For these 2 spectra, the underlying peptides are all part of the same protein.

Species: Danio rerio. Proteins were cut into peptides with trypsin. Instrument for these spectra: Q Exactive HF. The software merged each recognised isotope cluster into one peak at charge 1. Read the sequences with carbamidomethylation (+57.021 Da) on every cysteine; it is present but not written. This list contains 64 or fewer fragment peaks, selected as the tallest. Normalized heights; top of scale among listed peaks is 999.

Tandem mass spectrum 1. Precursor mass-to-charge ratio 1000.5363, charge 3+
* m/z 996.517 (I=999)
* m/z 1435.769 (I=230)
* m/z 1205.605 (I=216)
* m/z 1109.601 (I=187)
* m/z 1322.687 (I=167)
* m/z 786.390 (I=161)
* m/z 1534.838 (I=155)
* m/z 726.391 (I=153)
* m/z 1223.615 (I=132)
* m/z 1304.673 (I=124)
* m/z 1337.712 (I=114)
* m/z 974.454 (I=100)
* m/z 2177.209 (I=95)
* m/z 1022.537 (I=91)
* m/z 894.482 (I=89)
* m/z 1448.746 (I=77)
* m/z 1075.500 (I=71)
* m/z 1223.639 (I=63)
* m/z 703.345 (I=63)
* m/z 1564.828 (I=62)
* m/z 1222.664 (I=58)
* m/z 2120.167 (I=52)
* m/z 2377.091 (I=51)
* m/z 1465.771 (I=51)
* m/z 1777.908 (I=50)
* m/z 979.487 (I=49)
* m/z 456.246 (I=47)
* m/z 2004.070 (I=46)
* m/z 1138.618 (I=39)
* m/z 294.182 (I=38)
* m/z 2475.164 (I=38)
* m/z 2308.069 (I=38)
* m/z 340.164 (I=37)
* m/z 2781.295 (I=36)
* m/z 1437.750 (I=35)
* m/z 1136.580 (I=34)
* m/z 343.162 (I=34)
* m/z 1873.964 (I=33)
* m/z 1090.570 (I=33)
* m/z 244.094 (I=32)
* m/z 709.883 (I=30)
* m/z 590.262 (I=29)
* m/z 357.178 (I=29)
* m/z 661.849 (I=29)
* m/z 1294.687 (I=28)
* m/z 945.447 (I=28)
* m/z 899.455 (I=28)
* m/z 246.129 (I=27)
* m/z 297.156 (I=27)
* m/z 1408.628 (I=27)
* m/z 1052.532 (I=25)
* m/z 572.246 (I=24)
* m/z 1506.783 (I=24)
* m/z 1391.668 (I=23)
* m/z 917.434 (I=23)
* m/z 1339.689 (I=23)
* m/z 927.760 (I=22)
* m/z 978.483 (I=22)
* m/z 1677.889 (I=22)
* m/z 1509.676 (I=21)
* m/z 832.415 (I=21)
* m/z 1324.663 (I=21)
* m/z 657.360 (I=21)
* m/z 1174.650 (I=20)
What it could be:
1. RIEVNNPAQNSVLVQDLLPNQSYIFK [99%]
Fragment ions: y8 = 996.52, b13 = 1435.77, b11-H2O = 1205.61, y9 = 1109.60, b12 = 1322.69, b14 = 1534.84, b6 = 726.39, b11 = 1223.62, b12-H2O = 1304.67, y11 = 1337.71, b9 = 1022.54, b8 = 894.48, y12-NH3 = 1448.75, internal-PNQSYI = 703.35, y13 = 1564.83, y12 = 1465.77, b16 = 1777.91, y8-NH3 = 979.49, internal-IEVN = 456.25, b18 = 2004.07, y2 = 294.18, internal-PNQ = 340.16, b10 = 1136.58, internal-EVN = 343.16, b17-NH3 = 1873.96, internal-QD = 244.09, b13-NH3++ = 709.88, internal-PNQSY = 590.26, internal-QDL = 357.18, b12++ = 661.85, a12 = 1294.69, y7 = 899.46, internal-PAQ = 297.16, y5 = 657.36

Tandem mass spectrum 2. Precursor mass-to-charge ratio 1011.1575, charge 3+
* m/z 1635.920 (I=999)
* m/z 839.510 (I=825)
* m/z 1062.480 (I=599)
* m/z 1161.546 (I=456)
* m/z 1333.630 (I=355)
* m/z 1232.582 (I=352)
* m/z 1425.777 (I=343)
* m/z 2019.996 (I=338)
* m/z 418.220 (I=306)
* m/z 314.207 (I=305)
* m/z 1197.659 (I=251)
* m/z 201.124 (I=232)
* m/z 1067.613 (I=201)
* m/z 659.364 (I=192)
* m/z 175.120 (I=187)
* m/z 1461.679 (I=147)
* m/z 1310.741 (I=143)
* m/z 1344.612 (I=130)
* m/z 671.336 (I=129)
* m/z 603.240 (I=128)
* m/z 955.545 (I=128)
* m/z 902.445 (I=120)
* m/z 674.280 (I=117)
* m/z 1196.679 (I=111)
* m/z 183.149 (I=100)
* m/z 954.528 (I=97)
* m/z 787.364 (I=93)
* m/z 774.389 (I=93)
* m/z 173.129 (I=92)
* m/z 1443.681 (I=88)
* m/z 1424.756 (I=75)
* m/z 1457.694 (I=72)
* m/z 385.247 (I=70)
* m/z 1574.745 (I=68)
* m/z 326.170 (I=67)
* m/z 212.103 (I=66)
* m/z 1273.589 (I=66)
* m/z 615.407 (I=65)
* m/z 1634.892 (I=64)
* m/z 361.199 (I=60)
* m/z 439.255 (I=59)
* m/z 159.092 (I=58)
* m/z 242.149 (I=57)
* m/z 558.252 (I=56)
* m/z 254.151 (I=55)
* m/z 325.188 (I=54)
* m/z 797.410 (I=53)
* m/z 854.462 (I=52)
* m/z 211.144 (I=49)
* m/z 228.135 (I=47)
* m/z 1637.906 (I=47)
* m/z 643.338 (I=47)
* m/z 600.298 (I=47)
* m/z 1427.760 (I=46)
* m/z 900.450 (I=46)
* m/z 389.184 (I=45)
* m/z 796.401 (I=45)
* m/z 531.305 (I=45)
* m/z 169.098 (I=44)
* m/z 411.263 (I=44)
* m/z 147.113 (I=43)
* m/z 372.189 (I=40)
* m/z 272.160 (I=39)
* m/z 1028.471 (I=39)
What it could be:
1. ISGNLDAPEGGFDAILQTAVCQDQIGWR [99%]
Fragment ions: y8 = 1062.48, y9 = 1161.55, y11 = 1333.63, y10 = 1232.58, y3 = 418.22, b2 = 201.12, y5 = 659.36, y1 = 175.12, y12 = 1461.68, b14 = 1344.61, b7 = 671.34, internal-PEGGFD = 603.24, y7 = 902.45, y6 = 774.39, a2 = 173.13, y12-H2O = 1443.68, b15 = 1457.69, y2 = 361.20, imm W = 159.09, internal-LQ = 242.15, internal-TAV-H2O = 254.15, internal-NL = 228.14, a7 = 643.34, b6 = 600.30, y4 = 531.31, internal-AP = 169.10, b4 = 372.19, internal-TAV = 272.16

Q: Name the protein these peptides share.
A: Integrin beta-4 isoform X1 (itgb4, A0AC58G6C8).